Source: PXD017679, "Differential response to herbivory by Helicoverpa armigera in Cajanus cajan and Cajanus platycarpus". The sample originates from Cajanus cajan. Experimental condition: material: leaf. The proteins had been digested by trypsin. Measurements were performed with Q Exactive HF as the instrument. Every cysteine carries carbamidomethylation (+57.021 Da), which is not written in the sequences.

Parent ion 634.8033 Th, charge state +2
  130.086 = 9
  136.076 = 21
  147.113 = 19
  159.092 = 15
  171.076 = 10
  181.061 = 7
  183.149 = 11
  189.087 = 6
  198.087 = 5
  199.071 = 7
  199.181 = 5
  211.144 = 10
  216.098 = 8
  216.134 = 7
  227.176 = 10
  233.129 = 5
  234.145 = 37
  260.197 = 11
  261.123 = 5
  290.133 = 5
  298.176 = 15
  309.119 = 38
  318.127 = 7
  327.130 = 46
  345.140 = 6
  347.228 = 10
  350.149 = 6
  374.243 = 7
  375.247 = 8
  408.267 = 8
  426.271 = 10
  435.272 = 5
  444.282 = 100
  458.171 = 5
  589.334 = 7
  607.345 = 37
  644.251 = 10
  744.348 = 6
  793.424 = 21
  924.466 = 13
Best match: ESQMWYPLSK
Chance of being right: 99%
Elemental formula: C58H85N13O17S
Monoisotopic mass: 1267.5907 Da
Bond coverage: 7 of 9
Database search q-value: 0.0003
Measured neutral mass: 1267.592 Da
Identified fragments: {"147.113": "y1", "234.145": "y2", "347.228": "y3", "444.282": "y4", "607.345": "y5", "793.424": "y6", "924.466": "y7", "345.140": "b3", "130.086": "y1-NH3", "216.134": "y2-H2O", "426.271": "y4-H2O", "589.334": "y5-H2O", "199.071": "b2-H2O", "327.130": "b3-H2O", "458.171": "b4-H2O", "644.251": "b5-H2O", "189.087": "a2", "183.149": "internal-PL-CO", "198.087": "internal-SQ-H2O", "211.144": "internal-PL", "216.098": "internal-SQ", "233.129": "internal-YP-CO", "261.123": "internal-YP", "290.133": "internal-MW-CO", "298.176": "internal-PLS", "318.127": "internal-MW", "350.149": "internal-WY", "136.076": "Y immonium", "159.092": "W immonium"}